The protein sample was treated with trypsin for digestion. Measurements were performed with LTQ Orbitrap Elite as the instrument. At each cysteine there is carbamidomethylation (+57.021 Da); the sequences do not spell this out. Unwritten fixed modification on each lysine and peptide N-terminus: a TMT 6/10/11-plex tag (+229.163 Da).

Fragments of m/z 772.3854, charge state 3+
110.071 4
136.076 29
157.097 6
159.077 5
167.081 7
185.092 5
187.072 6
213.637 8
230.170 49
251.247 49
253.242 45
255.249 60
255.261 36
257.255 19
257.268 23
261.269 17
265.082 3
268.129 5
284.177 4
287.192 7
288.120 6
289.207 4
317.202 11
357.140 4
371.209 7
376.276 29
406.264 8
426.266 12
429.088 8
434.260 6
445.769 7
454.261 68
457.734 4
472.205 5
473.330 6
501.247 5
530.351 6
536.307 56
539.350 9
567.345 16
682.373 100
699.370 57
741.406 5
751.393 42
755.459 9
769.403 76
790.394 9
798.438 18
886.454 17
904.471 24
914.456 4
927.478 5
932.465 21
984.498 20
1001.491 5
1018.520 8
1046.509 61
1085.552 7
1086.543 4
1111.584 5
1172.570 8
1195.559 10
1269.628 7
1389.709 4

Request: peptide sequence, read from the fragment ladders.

The neutral mass of the precursor (m/z 772.3854, 3+) is 2314.134 Da.

y ladder (C-terminus first), start = water + proton (19.018):
y1 376.276: +357.258 = K(+229.16)
y2 536.307: +160.031 = C(+57.02)
y3 699.370: +163.063 = Y
y4 798.438: +99.068 = V
y5 927.478: +129.040 = E
y6 984.498: +57.020 = G
y7 1085.552: +101.054 = T
y9 1269.628: +184.076 = perhaps P + S (order unknown)
Final y -> MH+: 1045.51 = residues not identified by this step

Start at 1.007 (a proton) and follow the b series from the N-terminus:
b1 317.202: +316.195 = S with the terminal +229.16
b2 454.261: +137.059 = H
b3 567.345: +113.084 = L/I
b4 682.373: +115.028 = D
b5 769.403: +87.030 = S
b6 932.465: +163.062 = Y
b7 1046.509: +114.044 = N

These steps get as far as SHLDSYN[gap 184.076]TGEVYCK, leaving the gaps open. Leu and Ile weigh the same, so both are written L.

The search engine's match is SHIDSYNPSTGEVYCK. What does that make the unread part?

The gap of 184.076 is PS, calculated 184.085.
The whole peptide comes to 2314.131 Da, against 2314.134 measured.

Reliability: 0.99
Peak labels: 376.276 -> y1 | 536.307 -> y2 | 699.370 -> y3 | 798.438 -> y4 | 927.478 -> y5 | 984.498 -> y6 | 1085.552 -> y7 | 1269.628 -> y9 | 317.202 -> b1 | 454.261 -> b2 | 567.345 -> b3 | 284.177 -> b3²⁺ | 682.373 -> b4 | 769.403 -> b5 | 932.465 -> b6 | 1046.509 -> b7 | 751.393 -> b5-H2O | 914.456 -> b6-H2O | 457.734 -> b6-H2O²⁺ | 289.207 -> a1 | 426.266 -> a2 | 539.350 -> a3 | 741.406 -> a5 | 904.471 -> a6 | 1018.520 -> a7 | 157.097 -> int(PS-CO) | 159.077 -> int(TG) | 167.081 -> int(PS-H2O) | 185.092 -> int(PS) | 187.072 -> int(GE) | 288.120 -> int(TGE) | 472.205 -> int(PSTGE) | 110.071 -> imm(H) | 136.076 -> imm(Y) | 230.170 -> tag ion